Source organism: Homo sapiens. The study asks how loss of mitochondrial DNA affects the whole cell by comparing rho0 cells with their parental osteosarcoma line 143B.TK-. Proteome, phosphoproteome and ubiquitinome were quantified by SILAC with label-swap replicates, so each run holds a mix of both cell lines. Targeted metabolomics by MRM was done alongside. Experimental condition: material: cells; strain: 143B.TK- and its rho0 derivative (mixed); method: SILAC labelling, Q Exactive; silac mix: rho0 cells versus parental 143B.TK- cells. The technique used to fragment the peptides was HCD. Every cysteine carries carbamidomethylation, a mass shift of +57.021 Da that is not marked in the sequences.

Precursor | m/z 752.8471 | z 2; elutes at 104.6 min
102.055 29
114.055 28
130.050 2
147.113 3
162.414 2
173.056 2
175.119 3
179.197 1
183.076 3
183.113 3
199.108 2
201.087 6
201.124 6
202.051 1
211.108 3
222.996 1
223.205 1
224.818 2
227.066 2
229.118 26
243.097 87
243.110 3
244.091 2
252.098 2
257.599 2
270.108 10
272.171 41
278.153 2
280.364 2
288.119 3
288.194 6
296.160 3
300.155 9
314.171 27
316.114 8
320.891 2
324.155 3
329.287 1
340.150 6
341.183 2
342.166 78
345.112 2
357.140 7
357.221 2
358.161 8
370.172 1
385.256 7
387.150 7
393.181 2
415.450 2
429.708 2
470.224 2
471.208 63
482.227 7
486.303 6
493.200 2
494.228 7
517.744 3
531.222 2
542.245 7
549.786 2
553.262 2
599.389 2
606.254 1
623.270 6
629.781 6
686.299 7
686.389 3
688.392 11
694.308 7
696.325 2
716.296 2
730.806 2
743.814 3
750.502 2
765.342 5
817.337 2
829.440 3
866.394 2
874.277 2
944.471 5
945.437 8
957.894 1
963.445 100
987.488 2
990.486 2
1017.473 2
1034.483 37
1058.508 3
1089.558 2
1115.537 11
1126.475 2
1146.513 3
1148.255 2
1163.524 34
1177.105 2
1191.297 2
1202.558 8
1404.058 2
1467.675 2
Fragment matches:
963.445,y9
243.097,b2
342.166,b3
471.208,b4
1034.483,y10
1163.524,y11
102.055,E immonium
114.055,b1
314.171,a3
229.118,int(EV)
300.155,int(VEA)
358.161,int(EVE)
945.437,y9-H2O
694.308,y6
494.228,y4
542.245,b5
482.227,y9++
623.270,y5
201.124,int(EV-CO)
340.150,int(EVE-H2O)
201.087,int(EA)
765.342,y7
517.744,y10++
211.108,int(EV-H2O)
183.076,int(EA-H2O)
147.113,y1
324.155,b3-H2O
470.224,int(PTAAE)
866.394,y8
278.153,y2
199.108,int(PT)
341.183,int(APTA)
393.181,y3
696.325,y13++
Top candidate: (+42.01)-AEVEAPTAAETDMK
Probability: 0.99
Other possibilities: none close
Modifications: acetylation on the N-terminus | Explained intensity: 72% | Protein match: Transmembrane protein 222 (TMEM222, Q9H0R3) | Location: 22-35 | Organism: Homo sapiens | Observed mass: 1503.680 Da | Residues whose order the peaks leave open: none